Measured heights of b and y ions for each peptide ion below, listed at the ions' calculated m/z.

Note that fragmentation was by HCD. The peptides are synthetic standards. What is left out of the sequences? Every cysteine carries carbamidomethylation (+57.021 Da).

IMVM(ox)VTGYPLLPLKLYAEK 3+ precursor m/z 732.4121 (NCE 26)
```
- 147.113 (12) <y1>
- 245.132 (25) <b2>
- 344.200 (12) <b3>
- 481.289 (25) <y8^2+>
- 491.236 (25) <b4>
- 590.304 (12) <b5>
- 623.340 (12) <y5>
- 642.900 (50) <y11^2+>
- 752.942 (50) <y13^2+>
- 803.466 (88) <y14^2+>
- 853.000 (100) <y15^2+>
- 911.437 (19) <b8>
- 926.518 (25) <y16^2+>
- 961.572 (75) <y8>
- 976.052 (31) <y17^2+>
- 1041.573 (19) <y18^2+>
- 1074.656 (12) <y9>
- 1121.573 (12) <b10>
- 1284.793 (38) <y11>
```

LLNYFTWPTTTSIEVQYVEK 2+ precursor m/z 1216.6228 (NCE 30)
```
- 147.113 (2) <y1>
- 227.175 (9) <b2>
- 341.218 (29) <b3>
- 375.224 (3) <y3>
- 504.282 (9) <b4>
- 538.287 (12) <y4>
- 651.350 (3) <b5>
- 666.346 (19) <y5>
- 765.414 (10) <y6>
- 894.457 (18) <y7>
- 938.477 (8) <b7>
- 1007.541 (3) <y8>
- 1094.573 (11) <y9>
- 1195.620 (8) <y10>
- 1296.668 (8) <y11>
- 1397.716 (5) <y12>
- 1494.769 (100) <y13>
- 1680.848 (10) <y14>
```

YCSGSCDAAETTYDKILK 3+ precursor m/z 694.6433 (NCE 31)
```
- 147.113 (90) <y1>
- 187.144 (3) <y3^2+>
- 260.197 (68) <y2>
- 324.101 (100) <b2>
- 373.281 (29) <y3>
- 390.237 (6) <y6^2+>
- 411.133 (13) <b3>
- 440.761 (10) <y7^2+>
- 468.155 (3) <b4>
- 491.284 (16) <y8^2+>
- 501.376 (55) <y4>
- 555.187 (10) <b5>
- 555.806 (10) <y9^2+>
- 591.324 (10) <y10^2+>
- 616.403 (32) <y5>
- 626.843 (6) <y11^2+>
- 684.356 (13) <y12^2+>
- 715.217 (3) <b6>
- 764.372 (26) <y13^2+>
- 779.466 (55) <y6>
- 807.888 (29) <y14^2+>
- 830.244 (32) <b7>
- 836.398 (35) <y15^2+>
- 879.914 (100) <y16^2+>
- 901.281 (13) <b8>
- 959.930 (23) <y17^2+>
- 972.319 (6) <b9>
- 981.562 (87) <y8>
- 1110.604 (65) <y9>
- 1181.641 (61) <y10>
- 1252.678 (26) <y11>
- 1367.705 (19) <y12>
- 1527.736 (6) <y13>
```

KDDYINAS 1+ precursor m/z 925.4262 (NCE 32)
```
- 244.129 (47) <b2>
- 291.130 (6) <y3>
- 359.156 (41) <b3>
- 522.219 (58) <b4>
- 635.304 (100) <b5>
- 749.346 (21) <b6>
- 820.384 (35) <b7>
```

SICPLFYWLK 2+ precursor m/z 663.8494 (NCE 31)
```
- 147.113 (14) <y1>
- 201.123 (22) <b2>
- 260.197 (11) <y2>
- 361.154 (20) <b3>
- 446.276 (21) <y3>
- 483.776 (14) <y7^2+>
- 563.791 (50) <y8^2+>
- 609.340 (23) <y4>
- 756.408 (25) <y5>
- 869.492 (16) <y6>
- 966.545 (100) <y7>
- 1126.575 (34) <y8>
```

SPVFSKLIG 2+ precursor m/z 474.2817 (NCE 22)
```
- 185.092 (38) <b2>
- 189.123 (23) <y2>
- 284.160 (44) <b3>
- 302.207 (2) <y3>
- 323.682 (1) <b6^2+>
- 380.224 (11) <b7^2+>
- 382.239 (25) <y7^2+>
- 430.302 (5) <y4>
- 430.766 (86) <y8^2+>
- 436.766 (58) <b8^2+>
- 517.334 (44) <y5>
- 518.261 (4) <b5>
- 646.356 (12) <b6>
- 664.403 (100) <y6>
- 759.440 (63) <b7>
- 763.471 (59) <y7>
- 872.524 (5) <b8>
```

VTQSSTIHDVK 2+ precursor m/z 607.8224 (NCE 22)
```
- 147.113 (17) <y1>
- 201.123 (29) <b2>
- 246.181 (67) <y2>
- 329.182 (8) <b3>
- 361.208 (16) <y3>
- 416.214 (8) <b4>
- 485.235 (3) <b9^2+>
- 498.267 (20) <y4>
- 507.764 (100) <y9^2+>
- 558.288 (82) <y10^2+>
- 611.351 (10) <y5>
- 712.399 (16) <y6>
- 717.378 (3) <b7>
- 799.431 (24) <y7>
- 854.437 (13) <b8>
- 886.463 (55) <y8>
- 969.464 (57) <b9>
- 1014.521 (40) <y9>
- 1068.532 (21) <b10>
- 1115.569 (4) <y10>
```

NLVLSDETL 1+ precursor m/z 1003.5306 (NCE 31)
```
- 228.134 (56) <b2>
- 233.150 (7) <y2>
- 327.203 (100) <b3>
- 440.287 (10) <b4>
- 527.319 (4) <b5>
- 564.251 (2) <y5>
- 642.346 (2) <b6>
- 677.335 (4) <y6>
- 771.388 (3) <b7>
```

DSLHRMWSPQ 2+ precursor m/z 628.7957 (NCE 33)
```
- 147.076 (27) <y1>
- 203.066 (4) <b2>
- 244.129 (100) <y2>
- 305.159 (1) <b5^2+>
- 331.161 (15) <y3>
- 370.679 (1) <b6^2+>
- 453.209 (3) <b4>
- 463.719 (3) <b7^2+>
- 471.224 (6) <y7^2+>
- 507.235 (9) <b8^2+>
- 527.766 (3) <y8^2+>
- 555.761 (4) <b9^2+>
- 571.282 (3) <y9^2+>
- 609.310 (6) <b5>
- 740.351 (5) <b6>
- 804.382 (6) <y6>
- 926.430 (7) <b7>
- 941.441 (7) <y7>
- 1013.462 (10) <b8>
- 1054.525 (2) <y8>
```

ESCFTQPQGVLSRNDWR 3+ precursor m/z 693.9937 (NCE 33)
```
- 175.119 (10) <y1>
- 217.082 (2) <b2>
- 361.198 (100) <y2>
- 377.113 (6) <b3>
- 473.746 (2) <y7^2+>
- 551.791 (4) <y9^2+>
- 615.821 (3) <y10^2+>
- 664.347 (67) <y11^2+>
- 728.376 (13) <y12^2+>
- 778.900 (32) <y13^2+>
- 852.434 (19) <y14^2+>
- 932.450 (7) <y15^2+>
- 975.966 (2) <y16^2+>
```

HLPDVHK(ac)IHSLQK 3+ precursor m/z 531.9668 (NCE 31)
```
- 147.113 (11) <y1>
- 251.150 (68) <b2>
- 275.171 (5) <y2>
- 350.182 (2) <b6^2+>
- 388.255 (2) <y3>
- 435.235 (8) <b7^2+>
- 448.272 (1) <y7^2+>
- 463.230 (10) <b4>
- 475.287 (8) <y4>
- 491.777 (1) <b8^2+>
- 516.801 (13) <y8^2+>
- 560.307 (4) <b9^2+>
- 562.298 (5) <b5>
- 566.335 (28) <y9^2+>
- 603.823 (7) <b10^2+>
- 612.346 (12) <y5>
- 623.849 (3) <y10^2+>
- 660.365 (4) <b11^2+>
- 672.375 (100) <y11^2+>
- 724.394 (5) <b12^2+>
- 725.430 (12) <y6>
- 728.917 (11) <y12^2+>
- 869.463 (6) <b7>
- 895.536 (14) <y7>
- 1032.595 (4) <y8>
```

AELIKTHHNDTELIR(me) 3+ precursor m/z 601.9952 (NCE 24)
```
- 189.135 (11) <y1>
- 201.087 (39) <b2>
- 314.171 (32) <b3>
- 427.255 (5) <b4>
- 465.761 (25) <b8^2+>
- 506.265 (51) <y8^2+>
- 522.783 (17) <b9^2+>
- 574.794 (17) <y9^2+>
- 580.296 (41) <b10^2+>
- 625.318 (34) <y10^2+>
- 645.393 (19) <y5>
- 689.365 (100) <y11^2+>
- 745.907 (81) <y12^2+>
- 751.884 (5) <b13^2+>
- 760.420 (18) <y6>
- 793.457 (26) <b7>
- 802.449 (95) <y13^2+>
- 808.426 (12) <b14^2+>
- 874.463 (31) <y7>
- 1011.522 (5) <y8>
```

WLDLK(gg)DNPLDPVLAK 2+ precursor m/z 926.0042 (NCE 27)
```
- 147.113 (23) <y1>
- 218.150 (28) <y2>
- 331.234 (35) <y3>
- 415.198 (40) <b3>
- 527.355 (100) <y5>
- 528.282 (28) <b4>
- 718.909 (29) <y12^2+>
- 770.420 (35) <b5>
- 776.422 (31) <y13^2+>
- 852.519 (48) <y8>
- 966.562 (28) <y9>
- 999.489 (26) <b7>
- 1081.589 (79) <y10>
- 1323.727 (31) <y11>
- 1324.653 (67) <b10>
```

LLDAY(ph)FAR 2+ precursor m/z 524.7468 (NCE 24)
```
- 175.119 (2) <y1>
- 227.175 (28) <b2>
- 246.156 (1) <y2>
- 342.202 (9) <b3>
- 393.224 (3) <y3>
- 411.663 (6) <y6^2+>
- 413.239 (1) <b4>
- 468.205 (11) <y7^2+>
- 636.254 (9) <y4>
- 707.291 (15) <y5>
- 822.318 (100) <y6>
- 935.402 (10) <y7>
```